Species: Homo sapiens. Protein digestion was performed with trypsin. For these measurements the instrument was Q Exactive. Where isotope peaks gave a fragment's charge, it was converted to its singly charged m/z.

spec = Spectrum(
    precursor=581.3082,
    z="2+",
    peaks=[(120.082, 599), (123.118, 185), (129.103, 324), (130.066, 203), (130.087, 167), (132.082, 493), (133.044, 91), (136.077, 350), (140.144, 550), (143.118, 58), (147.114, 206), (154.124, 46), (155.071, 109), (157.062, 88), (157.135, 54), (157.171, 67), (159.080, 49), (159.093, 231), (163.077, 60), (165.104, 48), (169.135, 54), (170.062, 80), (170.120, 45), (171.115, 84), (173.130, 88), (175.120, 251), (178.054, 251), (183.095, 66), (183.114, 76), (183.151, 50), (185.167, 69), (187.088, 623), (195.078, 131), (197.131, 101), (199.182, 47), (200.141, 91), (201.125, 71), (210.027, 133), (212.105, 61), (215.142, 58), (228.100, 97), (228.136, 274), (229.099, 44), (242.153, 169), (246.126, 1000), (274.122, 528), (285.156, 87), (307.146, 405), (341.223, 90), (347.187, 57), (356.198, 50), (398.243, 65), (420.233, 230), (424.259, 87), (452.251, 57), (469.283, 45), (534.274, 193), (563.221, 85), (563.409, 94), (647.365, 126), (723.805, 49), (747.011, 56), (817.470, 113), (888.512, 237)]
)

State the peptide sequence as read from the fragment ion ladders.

The precursor sits at m/z 581.3082 with charge 2+, so the neutral mass is 1160.602 Da.

Here is the y series, read from the C-terminus and starting from water plus a proton (19.018):
y1 147.114: +128.096 = K
y2 307.146: +160.032 = C(+57.02)
y3 420.233: +113.087 = L/I
y4 534.274: +114.041 = N
y5 647.365: +113.091 = L/I
y7 817.470: +170.105 = possibly A + V, or G + L/I (order not shown)
y8 888.512: +71.042 = A
Going from the last y ion to the whole peptide (MH+): 273.10 = possibly C(+57.02) + L/I, or S + W (order not shown)

Reading, N- to C-terminus: (273.10 Da)A(170.105 Da)LNLC[+57.0215]K (unresolved stretches are given as masses). Any L could be I.

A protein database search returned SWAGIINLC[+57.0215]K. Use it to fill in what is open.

273.10: SW, 273.111 by calculation
170.105: GI, 170.106 by calculation
Total: 1160.601 Da calculated, 1160.602 Da from the precursor.

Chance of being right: 99%
What each peak is: {"y1 +K": 147.114, "y2 +C[+57.0215]": 307.146, "y3 +L": 420.233, "y4 +N": 534.274, "y5 +I": 647.365, "y7 +GI": 817.470, "y8 +A": 888.512, "b2 +SW": 274.122, "y1-H2O": 129.103, "y1-NH3": 130.087, "a2": 246.126, "internal-AGI": 242.153, "internal-IIN": 341.223, "internal-GIIN": 398.243, "imm(C(cam))": 133.044, "imm(W)": 159.093}